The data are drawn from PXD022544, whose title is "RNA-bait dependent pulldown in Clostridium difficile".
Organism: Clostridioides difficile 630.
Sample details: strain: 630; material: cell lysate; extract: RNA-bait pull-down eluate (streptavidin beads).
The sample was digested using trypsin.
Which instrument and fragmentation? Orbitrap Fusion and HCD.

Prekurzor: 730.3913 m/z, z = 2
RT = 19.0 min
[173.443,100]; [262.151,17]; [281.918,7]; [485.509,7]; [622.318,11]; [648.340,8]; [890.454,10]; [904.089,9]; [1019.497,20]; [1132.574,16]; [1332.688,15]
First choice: KAQLEELKEESR
Estimated confidence: 90%
Modified residues: none | Precursor error: +0.2 ppm | Backbone bonds with an ion: 4 of 11 | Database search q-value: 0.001 | Protein match: Ribosomal RNA small subunit methyltransferase I (rsmI, Q181E6) | Residues: 144-155 | Precursor neutral mass: 1458.768 Da | Order not shown by the fragments: K1-Q3, E6-E10, S11-R12
Interpreted peaks:
262.151: y2 +SR
890.454: y7
1019.497: y8 +E
1132.574: y9 +L